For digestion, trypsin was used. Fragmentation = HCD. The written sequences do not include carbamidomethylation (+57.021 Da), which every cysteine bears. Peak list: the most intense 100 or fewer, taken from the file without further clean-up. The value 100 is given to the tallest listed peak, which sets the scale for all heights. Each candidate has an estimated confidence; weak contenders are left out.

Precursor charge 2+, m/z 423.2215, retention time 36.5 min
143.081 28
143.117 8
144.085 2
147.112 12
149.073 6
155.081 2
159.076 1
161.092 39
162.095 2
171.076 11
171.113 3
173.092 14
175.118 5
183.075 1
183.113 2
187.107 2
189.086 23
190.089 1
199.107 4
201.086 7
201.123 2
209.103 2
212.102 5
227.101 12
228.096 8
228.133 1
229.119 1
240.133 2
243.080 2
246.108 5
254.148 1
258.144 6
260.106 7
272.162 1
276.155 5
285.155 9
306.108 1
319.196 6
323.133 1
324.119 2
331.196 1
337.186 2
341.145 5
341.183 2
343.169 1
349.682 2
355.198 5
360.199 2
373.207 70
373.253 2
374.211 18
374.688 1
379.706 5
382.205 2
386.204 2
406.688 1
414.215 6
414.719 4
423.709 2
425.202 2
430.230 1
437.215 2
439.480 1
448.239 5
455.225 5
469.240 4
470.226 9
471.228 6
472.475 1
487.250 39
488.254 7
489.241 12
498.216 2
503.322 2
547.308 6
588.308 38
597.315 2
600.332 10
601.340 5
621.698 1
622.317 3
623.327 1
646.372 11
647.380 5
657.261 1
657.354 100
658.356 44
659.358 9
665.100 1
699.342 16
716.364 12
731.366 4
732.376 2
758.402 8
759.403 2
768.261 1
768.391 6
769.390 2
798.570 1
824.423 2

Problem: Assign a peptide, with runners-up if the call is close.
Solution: STGINPEK
Est. probability: 0.99

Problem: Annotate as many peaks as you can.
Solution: 143.117 = internal GI-CO; 147.112 = y1; 159.076 = internal TG; 161.092 = a2; 162.095 = a2 13C; 171.076 = b2-H2O; 171.113 = internal GI; 189.086 = b2; 190.089 = b2 13C; 199.107 = internal PE-CO; 212.102 = internal NP; 227.101 = internal PE; 228.096 = b3-H2O; 228.133 = internal IN; 246.108 = b3; 254.148 = internal TGI-H2O; 258.144 = y2-H2O; 272.162 = internal TGI; 276.155 = y2; 285.155 = internal GIN; 323.133 = internal NPE-H2O; 341.145 = internal NPE; 341.183 = b4-H2O; 355.198 = y3-H2O; 373.207 = y3; 374.211 = y3 13C; 379.706 = y7^2; 382.205 = internal GINP; 386.204 = internal TGIN; 414.215 = prec-H2O^2; 414.719 = prec-H2O^2 13C; 455.225 = b5-H2O; 469.240 = y4-H2O; 470.226 = y4-NH3; 471.228 = y4-NH3 13C; 487.250 = y4; 488.254 = y4 13C; 600.332 = y5; 601.340 = y5 13C; 657.354 = y6; 658.356 = y6 13C; 659.358 = y6 13C2; 758.402 = y7; 759.403 = y7 13C
Another precursor seems to contribute: MQVENAR (2+), giving 175.118 = y1; 260.106 = b2; 360.199 = y3; 489.241 = y4; 588.308 = y5; 716.364 = y6